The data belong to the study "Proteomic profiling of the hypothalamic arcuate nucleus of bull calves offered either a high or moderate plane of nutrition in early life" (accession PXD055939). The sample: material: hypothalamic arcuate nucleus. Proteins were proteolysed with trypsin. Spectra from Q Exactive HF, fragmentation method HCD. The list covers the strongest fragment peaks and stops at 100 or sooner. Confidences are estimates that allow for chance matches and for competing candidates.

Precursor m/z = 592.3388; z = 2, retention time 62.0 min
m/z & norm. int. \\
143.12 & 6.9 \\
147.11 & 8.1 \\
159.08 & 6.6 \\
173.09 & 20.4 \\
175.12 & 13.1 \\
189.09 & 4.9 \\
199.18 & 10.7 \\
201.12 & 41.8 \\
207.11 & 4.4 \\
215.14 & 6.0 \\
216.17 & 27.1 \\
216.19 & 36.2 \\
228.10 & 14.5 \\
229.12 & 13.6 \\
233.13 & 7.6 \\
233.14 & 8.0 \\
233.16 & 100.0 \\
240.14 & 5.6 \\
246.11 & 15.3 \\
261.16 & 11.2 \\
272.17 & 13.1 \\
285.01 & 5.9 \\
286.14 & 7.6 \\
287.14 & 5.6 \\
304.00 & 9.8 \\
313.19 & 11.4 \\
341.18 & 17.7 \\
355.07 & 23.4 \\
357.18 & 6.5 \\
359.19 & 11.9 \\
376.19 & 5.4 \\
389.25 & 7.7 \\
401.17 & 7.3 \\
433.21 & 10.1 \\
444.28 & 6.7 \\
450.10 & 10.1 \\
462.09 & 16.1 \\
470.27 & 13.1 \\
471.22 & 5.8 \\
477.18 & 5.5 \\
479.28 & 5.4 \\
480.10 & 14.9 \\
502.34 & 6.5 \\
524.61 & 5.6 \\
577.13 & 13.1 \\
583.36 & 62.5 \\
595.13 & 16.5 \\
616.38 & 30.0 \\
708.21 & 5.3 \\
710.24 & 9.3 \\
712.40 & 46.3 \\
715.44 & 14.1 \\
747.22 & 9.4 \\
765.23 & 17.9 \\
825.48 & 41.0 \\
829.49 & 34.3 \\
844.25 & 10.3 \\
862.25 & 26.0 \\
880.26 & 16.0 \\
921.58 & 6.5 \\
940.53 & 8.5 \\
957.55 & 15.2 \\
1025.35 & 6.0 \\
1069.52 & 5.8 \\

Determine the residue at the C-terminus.
Arginine, R.

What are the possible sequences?
TGSLIEPTIPR [secure]

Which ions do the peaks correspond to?
159.08 = b2+; 175.12 = y1+; 228.10 = b3-H2O+; 246.11 = b3+; 272.17 = y2+; 341.18 = b4-H2O+; 359.19 = b4+; 583.36 = y5+; 712.40 = y6+; 825.48 = y7+
Looks chimeric with: DLQNVNITLR, 2+, precursor 593.33. Ions: 229.12 = b2+; 357.18 = b3+; 389.25 = y3+; 471.22 = b4+; 502.34 = y4+; 616.38 = y5+; 715.44 = y6+; 829.49 = y7+; 957.55 = y8+